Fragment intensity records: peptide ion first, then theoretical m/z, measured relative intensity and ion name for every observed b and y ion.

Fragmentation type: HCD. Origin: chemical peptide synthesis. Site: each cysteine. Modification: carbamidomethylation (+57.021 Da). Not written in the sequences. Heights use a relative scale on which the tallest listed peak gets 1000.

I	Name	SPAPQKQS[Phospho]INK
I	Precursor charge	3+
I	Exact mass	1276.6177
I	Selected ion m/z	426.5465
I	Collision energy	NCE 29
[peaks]
147.113; 230 (y1+)
185.092; 700 (b2+)
256.129; 280 (b3+)
261.156; 190 (y2+)
511.755; 1000 (y8++)
547.274; 170 (y9++)
797.392; 120 (y6+)

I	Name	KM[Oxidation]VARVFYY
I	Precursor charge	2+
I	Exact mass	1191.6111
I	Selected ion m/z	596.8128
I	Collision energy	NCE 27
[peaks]
182.081; 320 (y1+)
276.138; 120 (b2+)
345.145; 350 (y2+)
351.210; 20 (b6++)
375.206; 60 (b3+)
424.744; 290 (b7++)
492.213; 30 (y3+)
506.276; 820 (b8++)
532.765; 20 (y8++)
602.344; 40 (b5+)
701.413; 90 (b6+)
747.382; 70 (y5+)
818.420; 330 (y6+)
848.481; 340 (b7+)
917.488; 1000 (y7+)
1011.544; 230 (b8+)
1064.523; 990 (y8+)

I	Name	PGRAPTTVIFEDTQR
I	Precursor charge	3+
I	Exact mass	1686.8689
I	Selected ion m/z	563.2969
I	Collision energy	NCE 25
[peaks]
175.119; 30 (y1+)
290.664; 30 (b6++)
303.178; 20 (y2+)
341.188; 180 (b7++)
382.220; 100 (b4+)
390.722; 720 (b8++)
398.185; 210 (y6++)
404.225; 100 (y3+)
447.264; 380 (b9++)
454.727; 130 (y7++)
519.252; 260 (y4+)
520.798; 70 (b10++)
580.320; 40 (b6+)
585.319; 50 (b11++)
642.833; 30 (b12++)
648.295; 520 (y5+)
681.368; 230 (b7+)
780.436; 640 (b8+)
795.363; 1000 (y6+)
795.915; 10 (y14++)
893.520; 210 (b9+)
908.447; 320 (y7+)
1007.516; 30 (y8+)

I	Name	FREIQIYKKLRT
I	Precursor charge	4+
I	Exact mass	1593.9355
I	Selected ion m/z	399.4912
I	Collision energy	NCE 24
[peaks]
120.066; 76 (y1+)
152.592; 22 (b2++)
217.113; 54 (b3++)
259.176; 22 (y4++)
273.655; 22 (b4++)
276.167; 33 (y2+)
304.177; 87 (b2+)
323.224; 98 (y5++)
337.685; 98 (b5++)
350.554; 43 (y8+++)
388.248; 43 (y9+++)
389.251; 141 (y3+)
404.756; 446 (y6++)
433.219; 500 (b3+)
461.298; 1000 (y7++)
483.296; 174 (y11+++)
492.633; 33 (b11+++)
525.327; 446 (y8++)
546.303; 337 (b4+)
645.441; 141 (y5+)
674.362; 109 (b5+)
808.504; 65 (y6+)

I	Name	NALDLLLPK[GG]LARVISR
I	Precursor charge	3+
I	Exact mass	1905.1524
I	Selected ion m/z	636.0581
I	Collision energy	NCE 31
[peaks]
175.119; 10 (y1+)
186.087; 210 (b2+)
299.171; 160 (b3+)
414.198; 100 (b4+)
527.282; 40 (b5+)
577.362; 340 (y9++)
633.904; 330 (y10++)
640.366; 20 (b6+)
690.446; 480 (y11++)
746.988; 360 (y12++)
804.501; 1000 (y13++)
861.043; 670 (y14++)
896.562; 10 (y15++)

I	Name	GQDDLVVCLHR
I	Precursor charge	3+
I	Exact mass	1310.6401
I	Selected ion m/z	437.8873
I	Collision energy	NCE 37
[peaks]
175.119; 470 (y1+)
186.087; 200 (b2+)
293.150; 90 (y4++)
301.114; 20 (b3+)
312.178; 240 (y2+)
342.684; 110 (y5++)
392.218; 40 (y6++)
416.141; 20 (b4+)
425.262; 300 (y3+)
569.271; 30 (b10++)
585.293; 880 (y4+)
684.361; 1000 (y5+)
783.429; 360 (y6+)
896.513; 40 (y7+)